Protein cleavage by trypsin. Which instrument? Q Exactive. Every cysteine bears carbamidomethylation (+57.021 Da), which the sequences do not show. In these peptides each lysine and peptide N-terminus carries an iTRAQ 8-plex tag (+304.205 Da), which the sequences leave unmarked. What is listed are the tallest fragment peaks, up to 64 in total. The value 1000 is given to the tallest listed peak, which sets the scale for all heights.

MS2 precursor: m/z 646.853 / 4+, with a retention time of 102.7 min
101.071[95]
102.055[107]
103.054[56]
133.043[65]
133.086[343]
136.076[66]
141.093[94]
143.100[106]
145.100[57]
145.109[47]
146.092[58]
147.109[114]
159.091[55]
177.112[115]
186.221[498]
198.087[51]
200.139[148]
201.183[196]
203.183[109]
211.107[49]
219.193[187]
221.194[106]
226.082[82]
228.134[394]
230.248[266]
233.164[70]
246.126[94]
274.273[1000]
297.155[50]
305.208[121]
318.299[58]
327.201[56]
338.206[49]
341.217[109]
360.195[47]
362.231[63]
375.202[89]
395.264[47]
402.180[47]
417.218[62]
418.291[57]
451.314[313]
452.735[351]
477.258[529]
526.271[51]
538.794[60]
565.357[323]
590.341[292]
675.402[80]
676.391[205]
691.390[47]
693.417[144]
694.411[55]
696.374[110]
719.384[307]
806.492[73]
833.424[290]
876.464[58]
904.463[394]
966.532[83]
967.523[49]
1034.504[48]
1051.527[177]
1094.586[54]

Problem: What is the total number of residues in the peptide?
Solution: Peptide length = 17 residues.

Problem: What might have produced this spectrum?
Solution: GDLENAFLNLVQCIQNK
Estimated confidence: firm, 99%
Also possible: none

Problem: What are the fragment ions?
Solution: Imm-Q (101.071), Imm-E (102.055), Imm-C(cam) (133.043), intact tag (305.208), NLV internal (327.201), LNL internal (341.217), b1 (362.231), FLN internal (375.202), QCI internal (402.180), y1 (451.314), b2 (477.258), y2 (565.357), b3 (590.341), y3-H2O (675.402), y3-NH3 (676.391), a4 (691.390), y3 (693.417), b4 (719.384), y4 (806.492), b5 (833.424), a6 (876.464), b6 (904.463), y5 (966.532), b7-NH3 (1034.504), b7 (1051.527), y6 (1094.586)

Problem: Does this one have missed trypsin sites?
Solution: None.

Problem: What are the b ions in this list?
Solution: b1, b2, b3, b4, b5, b6 and b7.